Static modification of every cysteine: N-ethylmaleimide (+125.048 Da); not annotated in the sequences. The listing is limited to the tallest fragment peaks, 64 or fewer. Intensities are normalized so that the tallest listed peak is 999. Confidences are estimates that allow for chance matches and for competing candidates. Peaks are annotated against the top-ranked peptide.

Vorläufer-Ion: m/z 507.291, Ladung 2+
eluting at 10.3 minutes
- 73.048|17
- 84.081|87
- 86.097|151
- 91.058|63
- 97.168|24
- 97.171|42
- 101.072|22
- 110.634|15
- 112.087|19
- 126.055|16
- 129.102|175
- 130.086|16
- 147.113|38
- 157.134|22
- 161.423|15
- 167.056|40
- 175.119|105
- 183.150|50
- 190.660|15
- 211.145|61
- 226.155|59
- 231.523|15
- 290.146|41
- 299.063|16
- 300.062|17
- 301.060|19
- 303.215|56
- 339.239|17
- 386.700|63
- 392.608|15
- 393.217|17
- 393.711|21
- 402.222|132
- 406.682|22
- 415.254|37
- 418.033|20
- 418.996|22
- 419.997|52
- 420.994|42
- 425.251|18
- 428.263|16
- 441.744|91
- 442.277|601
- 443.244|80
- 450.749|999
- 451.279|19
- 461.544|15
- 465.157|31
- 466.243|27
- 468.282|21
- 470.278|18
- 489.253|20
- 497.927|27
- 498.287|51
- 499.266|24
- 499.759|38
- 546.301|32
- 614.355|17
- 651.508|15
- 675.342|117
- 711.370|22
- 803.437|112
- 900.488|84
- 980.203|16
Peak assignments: 147.113: y(1), 303.215: y(2), 546.301: y(4), 675.342: y(5), 803.437: y(6), 402.222: y(6)++, 900.488: y(7), 450.749: y(7)++, 211.145: b(2), 339.239: b(3), 468.282: b(4), 711.370: b(6), 129.102: y(1)-H2O, 130.086: y(1)-NH3, 393.217: y(6)-H2O++, 393.711: y(6)-NH3++, 441.744: y(7)-H2O++, 183.150: a(2), 498.287: p-H2O++, 226.155: internal PK, 84.081: immonium K-NH3, 86.097: immonium L/I, 101.072: immonium Q, 112.087: immonium R-NH3
Matches:
  IPKEQDRK	99%
Molecular formula: C43H76N14O14 | Monoisotopic mass: 1012.5665 Da | Cleavages seen: 6 of 7 | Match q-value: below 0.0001 | From protein: Exportin-2 (Cse1, Q9XZU1) | Taxon: Drosophila melanogaster | Measured neutral mass: 1012.567 Da | Residues the ladder does not order: Q5-D6

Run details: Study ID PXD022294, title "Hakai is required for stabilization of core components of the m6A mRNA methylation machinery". Species of origin: Drosophila melanogaster. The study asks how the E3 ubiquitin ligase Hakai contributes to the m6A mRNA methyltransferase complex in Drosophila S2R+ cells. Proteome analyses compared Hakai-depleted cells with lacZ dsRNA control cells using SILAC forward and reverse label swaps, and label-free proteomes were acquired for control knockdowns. Conditions of this sample: strain: S2R+; material: cells; genotype: control knockdown (lacZ dsRNA). Digestion: trypsin. Note that the data were acquired on Q Exactive Plus with HCD fragmentation.